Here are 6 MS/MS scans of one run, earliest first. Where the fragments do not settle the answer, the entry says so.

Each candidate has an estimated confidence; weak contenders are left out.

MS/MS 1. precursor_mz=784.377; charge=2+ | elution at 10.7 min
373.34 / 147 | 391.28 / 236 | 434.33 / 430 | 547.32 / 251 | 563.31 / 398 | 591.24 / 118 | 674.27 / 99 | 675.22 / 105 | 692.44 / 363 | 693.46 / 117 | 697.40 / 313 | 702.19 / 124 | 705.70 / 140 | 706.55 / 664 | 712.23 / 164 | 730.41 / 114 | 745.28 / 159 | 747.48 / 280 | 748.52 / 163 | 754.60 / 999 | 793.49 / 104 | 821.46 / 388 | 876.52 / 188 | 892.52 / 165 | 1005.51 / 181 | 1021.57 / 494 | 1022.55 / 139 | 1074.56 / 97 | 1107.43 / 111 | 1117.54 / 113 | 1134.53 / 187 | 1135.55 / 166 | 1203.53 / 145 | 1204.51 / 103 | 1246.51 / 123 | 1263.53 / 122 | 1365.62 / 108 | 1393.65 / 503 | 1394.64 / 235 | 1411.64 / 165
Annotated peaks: 1393.65 is b9 | 1021.57 is b6 | 434.33 is b1 | 563.31 is b2 | 821.46 is b4 | 692.44 is b3 | 697.40 is b9 2+ | 747.48 is y6 | 547.32 is y4 | 391.28 is y3 | 1394.64 is b9 M+1 | 876.52 is y7 | 1134.53 is y9 | 1005.51 is y8 | 1135.55 is y9 M+1 | 892.52 is b5 | 748.52 is y6 M+1 | 373.34 is y3-H2O | 1022.55 is b6 M+1 | 693.46 is b3 M+1 | 730.41 is y6-NH3 | 1117.54 is y9-NH3 | 793.49 is a4 | 674.27 is b3-H2O
Best candidate: [iTRAQ8plex]-EEEEAERSER
Probability correct: 0.99
PTMs: an iTRAQ 8-plex tag on the N-terminus

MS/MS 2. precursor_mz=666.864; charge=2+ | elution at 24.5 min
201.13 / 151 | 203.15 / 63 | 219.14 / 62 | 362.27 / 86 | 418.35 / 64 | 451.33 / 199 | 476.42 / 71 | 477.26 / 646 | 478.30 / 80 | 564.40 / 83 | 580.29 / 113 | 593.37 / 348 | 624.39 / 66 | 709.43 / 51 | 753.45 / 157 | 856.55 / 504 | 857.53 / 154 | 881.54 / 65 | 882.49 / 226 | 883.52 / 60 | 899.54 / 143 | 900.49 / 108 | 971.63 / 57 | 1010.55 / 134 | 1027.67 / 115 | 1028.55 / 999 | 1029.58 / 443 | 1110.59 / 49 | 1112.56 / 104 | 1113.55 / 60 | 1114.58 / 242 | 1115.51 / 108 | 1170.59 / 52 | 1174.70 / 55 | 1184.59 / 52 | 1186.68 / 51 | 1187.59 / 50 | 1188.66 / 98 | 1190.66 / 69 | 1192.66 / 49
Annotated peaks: 477.26 is b2 | 856.55 is y6 | 882.49 is b7 | 451.33 is y1 | 857.53 is y6 M+1 | 362.27 is b1 | 564.40 is b3 | 478.30 is b2 M+1 | 883.52 is b7 M+1 | 971.63 is y7
Best candidate: [iTRAQ8plex]-GDSSGSSK[iTRAQ8plex]
Probability correct: 0.95
PTMs: an iTRAQ 8-plex tag on the N-terminus and an iTRAQ 8-plex tag on K8

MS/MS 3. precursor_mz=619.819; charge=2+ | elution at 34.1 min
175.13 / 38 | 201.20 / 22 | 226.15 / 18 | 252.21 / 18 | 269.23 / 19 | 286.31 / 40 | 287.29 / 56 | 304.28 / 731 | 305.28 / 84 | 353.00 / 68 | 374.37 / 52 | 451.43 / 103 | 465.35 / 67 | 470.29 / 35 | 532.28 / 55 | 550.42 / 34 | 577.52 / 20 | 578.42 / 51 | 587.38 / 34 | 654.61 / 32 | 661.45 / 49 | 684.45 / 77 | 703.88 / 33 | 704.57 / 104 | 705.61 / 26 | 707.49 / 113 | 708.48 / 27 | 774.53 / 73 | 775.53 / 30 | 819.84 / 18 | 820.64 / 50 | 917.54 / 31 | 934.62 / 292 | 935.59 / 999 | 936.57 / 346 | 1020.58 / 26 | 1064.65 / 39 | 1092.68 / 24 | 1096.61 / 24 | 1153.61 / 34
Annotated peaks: 935.59 is b5 | 304.28 is y2 | 936.57 is b5 M+1 | 707.49 is b3 | 774.53 is y6 | 465.35 is b1 | 287.29 is y2-NH3 | 532.28 is y4 | 578.42 is b2 | 820.64 is b4 | 661.45 is y5 | 286.31 is y2-H2O | 1064.65 is b6 | 175.13 is y1 | 550.42 is a2 | 917.54 is b5-H2O | 775.53 is y6 M+1 | 708.48 is b3 M+1
Best candidate: [iTRAQ8plex]-C[Carbamidomethyl]IELDER
Probability correct: 0.99
PTMs: an iTRAQ 8-plex tag on the N-terminus and carbamidomethylation on C1

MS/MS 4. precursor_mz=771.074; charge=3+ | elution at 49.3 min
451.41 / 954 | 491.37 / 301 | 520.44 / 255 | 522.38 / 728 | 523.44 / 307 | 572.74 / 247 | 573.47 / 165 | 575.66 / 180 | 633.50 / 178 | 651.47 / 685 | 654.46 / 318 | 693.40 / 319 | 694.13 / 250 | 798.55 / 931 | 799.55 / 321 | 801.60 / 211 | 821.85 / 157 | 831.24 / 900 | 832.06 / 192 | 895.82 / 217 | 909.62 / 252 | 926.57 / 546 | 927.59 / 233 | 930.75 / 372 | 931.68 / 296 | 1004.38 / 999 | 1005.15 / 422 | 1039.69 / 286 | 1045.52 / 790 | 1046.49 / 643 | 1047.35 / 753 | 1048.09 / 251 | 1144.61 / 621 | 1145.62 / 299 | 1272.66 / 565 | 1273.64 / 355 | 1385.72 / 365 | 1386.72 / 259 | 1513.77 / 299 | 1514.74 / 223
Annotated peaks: 451.41 is y1 | 798.55 is y4 | 831.24 is b11 2+ | 1045.52 is b6 | 522.38 is y2 | 651.47 is y3 | 1046.49 is b6 M+1 | 1144.61 is b7 | 1272.66 is b8 | 926.57 is y5 | 930.75 is b13 2+ or b5 | 1385.72 is b9 | 1273.64 is b8 M+1 | 799.55 is y4 M+1 | 693.40 is b9 2+ | 654.46 is b3 | 523.44 is y2 M+1 | 491.37 is b2 | 1513.77 is b10 | 1145.62 is b7 M+1 | 1039.69 is y6 | 1386.72 is b9 M+1 | 520.44 is y6 2+ | 909.62 is y5-NH3 | 572.74 is b7 2+ | 927.59 is y5 M+1 | 1514.74 is b10 M+1 | 895.82 is b12 2+ | 801.60 is b4 | 633.50 is y3-H2O
Best candidate: [iTRAQ8plex]-SVYFEDVQLQM[Oxidation]EAK[iTRAQ8plex]
Probability correct: 0.99
PTMs: an iTRAQ 8-plex tag on the N-terminus, oxidation on M11 and an iTRAQ 8-plex tag on K14

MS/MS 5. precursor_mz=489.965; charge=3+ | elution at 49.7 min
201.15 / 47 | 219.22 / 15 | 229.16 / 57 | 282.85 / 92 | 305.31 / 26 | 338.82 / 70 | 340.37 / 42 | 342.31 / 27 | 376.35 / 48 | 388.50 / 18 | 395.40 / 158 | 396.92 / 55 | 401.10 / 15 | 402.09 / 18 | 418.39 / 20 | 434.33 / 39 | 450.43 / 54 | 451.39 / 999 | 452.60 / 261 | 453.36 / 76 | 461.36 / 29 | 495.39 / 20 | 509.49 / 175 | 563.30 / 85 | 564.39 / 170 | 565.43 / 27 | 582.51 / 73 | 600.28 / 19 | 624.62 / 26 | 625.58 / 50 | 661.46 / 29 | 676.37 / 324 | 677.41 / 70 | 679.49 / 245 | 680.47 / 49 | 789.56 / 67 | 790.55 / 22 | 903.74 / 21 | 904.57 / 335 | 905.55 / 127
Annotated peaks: 451.39 is y1 | 904.57 is b5 | 676.37 is b3 | 679.49 is y3 | 509.49 is b6 2+ | 564.39 is y2 | 395.40 is b4 2+ | 905.55 is b5 M+1 | 282.85 is y2 2+ | 563.30 is b2 | 677.41 is b3 M+1 | 789.56 is b4 | 396.92 is y4 2+ | 680.47 is y3 M+1 | 340.37 is y3 2+ | 661.46 is y3-H2O | 565.43 is y2 M+1 | 790.55 is b4 M+1
Best candidate: [iTRAQ8plex]-EELLDIK[iTRAQ8plex]
Probability correct: 0.35
Other possibilities: [iTRAQ8plex]-EELLDLK[iTRAQ8plex] [0.30]; [iTRAQ8plex]-EELIDLK[iTRAQ8plex] [0.30]

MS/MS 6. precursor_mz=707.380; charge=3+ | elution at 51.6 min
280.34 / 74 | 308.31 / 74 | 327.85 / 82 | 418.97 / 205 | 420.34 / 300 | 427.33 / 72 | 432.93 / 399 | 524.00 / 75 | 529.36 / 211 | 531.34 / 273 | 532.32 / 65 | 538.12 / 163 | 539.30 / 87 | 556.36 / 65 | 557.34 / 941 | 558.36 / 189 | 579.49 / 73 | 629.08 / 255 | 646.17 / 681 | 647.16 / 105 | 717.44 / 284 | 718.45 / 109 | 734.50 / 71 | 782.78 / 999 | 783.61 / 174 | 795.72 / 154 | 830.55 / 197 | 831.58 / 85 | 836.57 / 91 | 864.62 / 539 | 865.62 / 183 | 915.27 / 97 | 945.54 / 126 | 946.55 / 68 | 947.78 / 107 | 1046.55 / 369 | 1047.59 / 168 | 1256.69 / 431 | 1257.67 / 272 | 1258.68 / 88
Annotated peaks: 782.78 is y14 2+ | 557.34 is b2 | 646.17 is b9 2+ | 864.62 is b5 | 1256.69 is y11 | 432.93 is b5 2+ | 1046.55 is y9 | 420.34 is b1 | 717.44 is y6 | 531.34 is y4 | 1257.67 is y11 M+1 | 629.08 is y11 2+ | 529.36 is a2 | 830.55 is y7 | 558.36 is b2 M+1 | 865.62 is b5 M+1 | 1047.59 is y9 M+1 | 538.12 is b7 2+ | 795.72 is b12 2+ | 945.54 is y8 | 718.45 is y6 M+1 | 836.57 is a5 | 831.58 is y7 M+1 | 327.85 is b3 2+ | 524.00 is y9 2+ | 579.49 is b8-H2O 2+ | 946.55 is y8 M+1 | 532.32 is y4 M+1
Best candidate: [iTRAQ8plex]-DHPPIPITDLADNIER
Probability correct: 0.99
PTMs: an iTRAQ 8-plex tag on the N-terminus

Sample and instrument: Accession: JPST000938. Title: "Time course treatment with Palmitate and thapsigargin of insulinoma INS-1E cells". The biological material was derived from Rattus rattus. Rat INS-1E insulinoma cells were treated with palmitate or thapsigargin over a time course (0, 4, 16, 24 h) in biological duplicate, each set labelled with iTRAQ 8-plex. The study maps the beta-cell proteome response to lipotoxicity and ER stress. The sample: material: INS-1E insulinoma cells; strain: INS-1E. The proteins underwent trypsin digestion. Acquired on LTQ Orbitrap Velos with CID. Low-resolution MS/MS; allow 0.5 m/z on fragment masses.